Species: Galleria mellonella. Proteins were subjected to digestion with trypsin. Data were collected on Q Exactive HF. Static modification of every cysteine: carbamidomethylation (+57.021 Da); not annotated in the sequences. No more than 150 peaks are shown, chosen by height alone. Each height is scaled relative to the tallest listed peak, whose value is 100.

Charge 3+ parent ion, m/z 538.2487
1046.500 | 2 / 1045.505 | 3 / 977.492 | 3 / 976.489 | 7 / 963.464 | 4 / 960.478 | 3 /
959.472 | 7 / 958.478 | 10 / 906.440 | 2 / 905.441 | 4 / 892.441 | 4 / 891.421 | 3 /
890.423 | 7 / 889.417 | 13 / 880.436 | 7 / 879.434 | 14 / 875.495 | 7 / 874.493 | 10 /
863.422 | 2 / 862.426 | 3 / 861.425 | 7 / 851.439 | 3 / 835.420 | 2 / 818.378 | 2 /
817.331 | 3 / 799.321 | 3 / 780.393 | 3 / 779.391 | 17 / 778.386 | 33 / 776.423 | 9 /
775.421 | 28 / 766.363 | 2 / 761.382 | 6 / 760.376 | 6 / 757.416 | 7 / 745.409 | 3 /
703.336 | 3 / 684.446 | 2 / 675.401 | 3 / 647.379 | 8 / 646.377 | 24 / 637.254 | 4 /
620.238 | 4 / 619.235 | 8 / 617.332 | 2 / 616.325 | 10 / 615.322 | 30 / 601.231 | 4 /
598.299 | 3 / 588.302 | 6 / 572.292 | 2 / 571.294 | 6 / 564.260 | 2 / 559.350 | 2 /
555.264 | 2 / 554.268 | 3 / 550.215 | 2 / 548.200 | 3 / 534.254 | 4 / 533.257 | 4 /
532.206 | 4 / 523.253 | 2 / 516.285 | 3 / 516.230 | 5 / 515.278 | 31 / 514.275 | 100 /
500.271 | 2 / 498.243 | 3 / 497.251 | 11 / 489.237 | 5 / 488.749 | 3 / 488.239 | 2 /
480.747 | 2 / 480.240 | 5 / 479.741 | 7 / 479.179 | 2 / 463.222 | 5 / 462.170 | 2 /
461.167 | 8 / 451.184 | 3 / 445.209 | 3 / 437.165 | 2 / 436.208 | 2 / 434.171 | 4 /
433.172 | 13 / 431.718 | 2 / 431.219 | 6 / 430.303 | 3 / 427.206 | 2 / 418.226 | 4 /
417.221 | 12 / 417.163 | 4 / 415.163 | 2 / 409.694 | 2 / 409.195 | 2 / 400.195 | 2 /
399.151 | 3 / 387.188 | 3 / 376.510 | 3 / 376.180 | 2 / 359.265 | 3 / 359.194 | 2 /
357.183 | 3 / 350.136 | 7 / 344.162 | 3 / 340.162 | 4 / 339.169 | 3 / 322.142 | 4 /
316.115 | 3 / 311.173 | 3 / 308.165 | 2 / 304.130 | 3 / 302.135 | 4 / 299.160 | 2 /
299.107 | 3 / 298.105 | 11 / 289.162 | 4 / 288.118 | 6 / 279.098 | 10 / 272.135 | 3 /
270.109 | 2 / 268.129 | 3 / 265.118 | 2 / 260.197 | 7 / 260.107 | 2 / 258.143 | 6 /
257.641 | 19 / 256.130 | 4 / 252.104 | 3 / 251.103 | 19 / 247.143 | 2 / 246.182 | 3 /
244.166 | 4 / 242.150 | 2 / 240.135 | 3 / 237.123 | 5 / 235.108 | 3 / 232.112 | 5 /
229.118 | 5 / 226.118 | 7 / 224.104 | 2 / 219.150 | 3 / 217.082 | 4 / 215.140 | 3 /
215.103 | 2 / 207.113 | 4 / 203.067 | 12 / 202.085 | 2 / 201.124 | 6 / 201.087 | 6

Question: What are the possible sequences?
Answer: EADYASPTYTPQNR, 0.99

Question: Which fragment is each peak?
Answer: 289.162 [y2] | 417.221 [y3] | 514.275 [y4] | 257.641 [y4^2] | 615.322 [y5] | 308.165 [y5^2] | 778.386 [y6] | 879.434 [y7] | 976.489 [y8] | 488.749 [y8^2] | 201.087 [b2] | 316.115 [b3] | 479.179 [b4] | 550.215 [b5] | 637.254 [b6] | 272.135 [y2-NH3] | 400.195 [y3-NH3] | 497.251 [y4-NH3] | 598.299 [y5-NH3] | 299.160 [y5-H2O^2] | 760.376 [y6-H2O] | 861.425 [y7-H2O] | 431.219 [y7-H2O^2] | 958.478 [y8-H2O] | 479.741 [y8-H2O^2] | 1045.505 [y9-H2O] | 523.253 [y9-H2O^2] | 298.105 [b3-H2O] | 461.167 [b4-H2O] | 532.206 [b5-H2O] | 619.235 [b6-H2O] | 817.331 [b8-H2O] | 288.118 [a3] | 451.184 [a4] | 207.113 [int YA-CO] | 226.118 [int PQ] | 235.108 [int YA] | 237.123 [int TY-CO] | 251.103 [int DY-CO] | 256.130 [int ASP] | 265.118 [int TY] | 279.098 [int DY] | 304.130 [int YAS-H2O] | 322.142 [int YAS] | 340.162 [int PQN] | 350.136 [int ADY] | 437.165 [int DYAS] | 463.222 [int PTYT] | 252.104 [int DY-CO iso1] | 258.143 [y4^2 iso1] | 299.107 [b3-H2O iso1] | 418.226 [y3 iso1] | 431.718 [y7-H2O^2 iso1] | 462.170 [b4-H2O iso1] | 480.240 [y8-H2O^2 iso1] | 480.747 [y8-H2O^2 iso2] | 515.278 [y4 iso1] | 516.285 [y4 iso2] | 616.325 [y5 iso1] | 617.332 [y5 iso2] | 620.238 [b6-H2O iso1] | 779.391 [y6 iso1] | 780.393 [y6 iso2] | 862.426 [y7-H2O iso1] | 863.422 [y7-H2O iso2] | 880.436 [y7 iso1] | 977.492 [y8 iso1] | 1046.500 [y9-H2O iso1]